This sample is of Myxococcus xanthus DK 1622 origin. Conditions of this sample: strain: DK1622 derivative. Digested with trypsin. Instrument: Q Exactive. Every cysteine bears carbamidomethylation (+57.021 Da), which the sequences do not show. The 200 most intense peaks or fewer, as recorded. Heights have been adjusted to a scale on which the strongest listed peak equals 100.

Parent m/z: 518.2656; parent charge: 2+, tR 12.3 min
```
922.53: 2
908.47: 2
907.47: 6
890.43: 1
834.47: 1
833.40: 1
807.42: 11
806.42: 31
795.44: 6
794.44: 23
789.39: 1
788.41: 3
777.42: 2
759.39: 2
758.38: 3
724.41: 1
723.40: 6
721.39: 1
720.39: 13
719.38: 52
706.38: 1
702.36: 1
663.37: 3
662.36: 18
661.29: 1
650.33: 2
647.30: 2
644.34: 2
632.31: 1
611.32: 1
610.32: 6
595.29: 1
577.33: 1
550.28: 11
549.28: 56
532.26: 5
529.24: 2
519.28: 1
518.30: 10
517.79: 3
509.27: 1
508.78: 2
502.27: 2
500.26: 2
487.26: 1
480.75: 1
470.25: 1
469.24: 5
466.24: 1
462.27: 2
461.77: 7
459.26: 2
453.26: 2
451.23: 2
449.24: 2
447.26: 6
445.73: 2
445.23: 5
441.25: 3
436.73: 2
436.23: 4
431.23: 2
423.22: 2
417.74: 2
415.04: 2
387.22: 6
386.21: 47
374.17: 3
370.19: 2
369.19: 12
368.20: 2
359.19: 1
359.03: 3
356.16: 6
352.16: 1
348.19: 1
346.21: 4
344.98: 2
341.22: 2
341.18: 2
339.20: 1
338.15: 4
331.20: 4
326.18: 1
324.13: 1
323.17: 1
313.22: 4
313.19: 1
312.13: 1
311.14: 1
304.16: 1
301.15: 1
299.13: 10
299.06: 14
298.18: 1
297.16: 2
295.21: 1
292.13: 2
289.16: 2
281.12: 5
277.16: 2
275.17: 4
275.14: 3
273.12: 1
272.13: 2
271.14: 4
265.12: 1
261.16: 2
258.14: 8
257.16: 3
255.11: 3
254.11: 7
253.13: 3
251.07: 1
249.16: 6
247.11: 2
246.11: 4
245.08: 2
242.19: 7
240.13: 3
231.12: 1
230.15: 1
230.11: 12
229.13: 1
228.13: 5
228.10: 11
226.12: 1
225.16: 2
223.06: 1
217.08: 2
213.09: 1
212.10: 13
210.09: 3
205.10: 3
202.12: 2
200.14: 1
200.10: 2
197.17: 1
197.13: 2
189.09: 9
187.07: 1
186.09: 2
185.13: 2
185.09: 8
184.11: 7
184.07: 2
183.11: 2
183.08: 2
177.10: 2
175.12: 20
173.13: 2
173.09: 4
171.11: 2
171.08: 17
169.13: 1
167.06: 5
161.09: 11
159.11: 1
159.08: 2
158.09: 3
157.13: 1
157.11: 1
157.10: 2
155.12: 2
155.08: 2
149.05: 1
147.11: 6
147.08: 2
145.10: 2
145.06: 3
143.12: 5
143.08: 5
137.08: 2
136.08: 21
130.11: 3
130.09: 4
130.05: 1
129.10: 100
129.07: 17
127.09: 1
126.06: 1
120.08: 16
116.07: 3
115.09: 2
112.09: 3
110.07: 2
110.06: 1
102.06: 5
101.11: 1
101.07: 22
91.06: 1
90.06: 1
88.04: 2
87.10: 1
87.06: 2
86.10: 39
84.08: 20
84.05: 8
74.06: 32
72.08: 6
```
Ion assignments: [(175.12, "y1"), (289.16, "y2"), (386.21, "y3"), (549.28, "y4"), (662.36, "y5"), (719.38, "y6"), (806.42, "y7"), (907.47, "y8"), (129.07, "b2"), (230.11, "b3"), (374.17, "b5"), (487.26, "b6"), (157.11, "y1-18"), (158.09, "y1-17"), (368.20, "y3-18"), (369.19, "y3-17"), (532.26, "y4-17"), (323.17, "y5-17^2"), (702.36, "y6-17"), (788.41, "y7-18"), (789.39, "y7-17"), (445.23, "y8-18^2"), (480.75, "y9-18^2"), (212.10, "b3-18"), (299.13, "b4-18"), (356.16, "b5-18"), (469.24, "b6-18"), (632.31, "b7-18"), (101.07, "a2"), (202.12, "a3"), (459.26, "a6"), (509.27, "parent-18^2"), (143.12, "internal GI-28"), (145.06, "internal SG"), (145.10, "internal AT-28"), (155.08, "internal AT-18"), (161.09, "internal TS-28"), (171.08, "internal TS-18"), (171.11, "internal GI"), (173.09, "internal AT"), (189.09, "internal TS"), (228.10, "internal TSG-18"), (240.13, "internal SGI-18"), (246.11, "internal TSG"), (249.16, "internal IY-28"), (258.14, "internal SGI"), (277.16, "internal IY"), (359.19, "internal TSGI"), (431.23, "internal GIYP"), (74.06, "immonium T"), (86.10, "immonium L/I"), (87.06, "immonium N"), (112.09, "immonium R-17"), (136.08, "immonium Y"), (87.10, "immonium L/I 13C"), (137.08, "immonium Y 13C"), (231.12, "b3 13C"), (370.19, "y3-17 13C"), (387.22, "y3 13C"), (445.73, "y8-18^2 13C"), (550.28, "y4 13C"), (663.37, "y5 13C"), (720.39, "y6 13C"), (721.39, "y6 13C2"), (807.42, "y7 13C"), (908.47, "y8 13C")]
Potential peptides: {"GATSGIYPNR": "confident, 99%"}
Modified residues: none
Intensity explained: 56%
Cleavages seen: 8 of 9
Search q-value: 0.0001
Source protein: Lipoprotein (MXAN_6574, Q1CY27)
Protein positions: 263-272
Taxon: Myxococcus xanthus
Measured neutral mass: 1034.517 Da
Order not shown by the fragments: G1-A2